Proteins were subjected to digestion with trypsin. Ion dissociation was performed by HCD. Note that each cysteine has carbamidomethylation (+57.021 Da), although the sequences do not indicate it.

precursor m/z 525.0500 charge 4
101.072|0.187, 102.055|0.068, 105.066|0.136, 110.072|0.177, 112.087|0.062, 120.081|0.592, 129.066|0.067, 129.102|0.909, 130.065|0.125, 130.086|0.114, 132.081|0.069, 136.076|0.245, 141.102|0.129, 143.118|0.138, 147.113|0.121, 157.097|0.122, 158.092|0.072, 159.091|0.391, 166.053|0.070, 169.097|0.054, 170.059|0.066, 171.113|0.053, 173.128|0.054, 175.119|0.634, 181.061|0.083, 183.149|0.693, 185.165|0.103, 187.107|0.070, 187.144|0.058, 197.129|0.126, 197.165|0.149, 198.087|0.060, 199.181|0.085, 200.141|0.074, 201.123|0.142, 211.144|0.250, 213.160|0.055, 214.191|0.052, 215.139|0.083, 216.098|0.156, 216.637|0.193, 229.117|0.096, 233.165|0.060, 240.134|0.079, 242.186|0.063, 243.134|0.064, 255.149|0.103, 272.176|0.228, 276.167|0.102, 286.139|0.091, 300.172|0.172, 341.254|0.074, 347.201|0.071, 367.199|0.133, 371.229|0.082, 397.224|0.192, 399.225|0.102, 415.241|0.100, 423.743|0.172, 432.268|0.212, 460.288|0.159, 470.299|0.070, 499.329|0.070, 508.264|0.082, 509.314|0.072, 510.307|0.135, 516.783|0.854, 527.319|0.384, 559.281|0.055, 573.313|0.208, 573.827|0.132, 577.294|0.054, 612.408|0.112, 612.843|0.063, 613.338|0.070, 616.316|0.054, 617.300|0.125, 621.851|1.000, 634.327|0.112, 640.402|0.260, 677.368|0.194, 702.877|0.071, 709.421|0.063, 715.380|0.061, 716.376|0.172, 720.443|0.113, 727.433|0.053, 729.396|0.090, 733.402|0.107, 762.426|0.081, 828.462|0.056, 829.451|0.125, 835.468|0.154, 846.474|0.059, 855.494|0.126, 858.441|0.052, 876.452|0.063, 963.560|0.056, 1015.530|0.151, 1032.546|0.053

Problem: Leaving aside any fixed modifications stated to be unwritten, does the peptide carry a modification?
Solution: No.

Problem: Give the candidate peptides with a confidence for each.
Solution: KIVEGISQPIWLVSDTRR
Probability: 0.99

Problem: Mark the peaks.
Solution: 101.072 [immonium Q], 102.055 [immonium E], 112.087 [immonium R-NH3], 143.118 [internal-GI-CO], 158.092 [y1-NH3+], 159.091 [immonium W], 169.097 [internal-VS-H2O], 171.113 [internal-GI], 173.128 [internal-IS-CO], 175.119 [y1+], 183.149 [internal-PI-CO], 185.165 [internal-IV-CO], 187.107 [internal-VS], 198.087 [internal-SQ-H2O], 201.123 [internal-IS], 211.144 [internal-PI], 213.160 [internal-IV], 214.191 [a2+], 216.098 [internal-SQ], 216.637 [y3++], 229.117 [internal-VE], 242.186 [b2+], 272.176 [internal-IW-CO], 286.139 [internal-VEG], 300.172 [internal-IW], 341.254 [b3+], 367.199 [y6++], 397.224 [internal-PIW], 399.225 [internal-IVEG], 415.241 [y3-NH3+], 423.743 [y7++], 432.268 [y3+], 470.299 [b4+], 508.264 [y8-NH3++], 509.314 [b5-H2O+], 510.307 [internal-PIWL], 516.783 [y8++], 527.319 [b5+], 612.408 [a6+], 612.843 [y10-H2O++], 613.338 [y10-NH3++], 616.316 [y5-H2O+], 617.300 [y5-NH3+], 621.851 [y10++], 634.327 [y5+], 640.402 [b6+], 677.368 [y11-NH3++], 709.421 [b7-H2O+], 715.380 [y6-H2O+], 727.433 [b7+], 729.396 [y12++], 733.402 [y6+], 828.462 [y7-H2O+], 829.451 [y7-NH3+], 846.474 [y7+], 855.494 [b8+], 1015.530 [y8-NH3+]

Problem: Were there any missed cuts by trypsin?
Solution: missed=2; after K1 and R17.

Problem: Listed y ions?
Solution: y1, y3, y5, y6, y7, y8, y10 and y12.